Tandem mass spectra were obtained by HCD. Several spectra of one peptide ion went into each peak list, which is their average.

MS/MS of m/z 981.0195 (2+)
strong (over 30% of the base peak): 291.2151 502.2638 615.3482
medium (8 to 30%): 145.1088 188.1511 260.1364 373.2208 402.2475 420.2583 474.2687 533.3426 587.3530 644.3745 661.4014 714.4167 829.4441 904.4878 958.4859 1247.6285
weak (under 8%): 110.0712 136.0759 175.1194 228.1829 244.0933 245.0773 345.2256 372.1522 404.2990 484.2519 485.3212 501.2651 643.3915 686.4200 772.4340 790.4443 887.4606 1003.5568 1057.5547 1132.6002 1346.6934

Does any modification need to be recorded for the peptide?
Yes, it has an iTRAQ 4-plex tag on the N-terminus and an iTRAQ 4-plex tag on K14.

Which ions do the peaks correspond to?
y(1): 291.22
y(2): 420.26
y(3): 533.34
y(4): 661.40
y(5): 790.44
y(6): 904.49
y(7): 1003.56
y(8): 1132.60
y(9): 1247.63
y(10): 1346.69
b(1): 260.14
b(2): 373.22
b(3): 502.26
b(4): 615.35
b(5): 714.42
b(6): 829.44
b(7): 958.49
b(8): 1057.55
y(2)-18: 402.25
y(4)-18: 643.39
y(4)-17: 644.37
y(5)-18: 772.43
y(6)-17: 887.46
b(3)-18: 484.25
a(2): 345.23
a(3): 474.27
a(4): 587.35
a(5): 686.42
int NE: 244.09
int DE: 245.08
int NEQ: 372.15
whole tag: 145.11

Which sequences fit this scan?
(+144.10)-DLELVDEVNEQLEK(+144.10) (0.99)

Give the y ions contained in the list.
y1, y2, y3, y4, y5, y6, y7, y8, y9 and y10.

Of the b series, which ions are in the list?
b1, b2, b3, b4, b5, b6, b7 and b8.

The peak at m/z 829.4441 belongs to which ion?
m/z: 829.4441 | Ion: b(6) | Description: the first 6 residues (DLELVD), charge 1+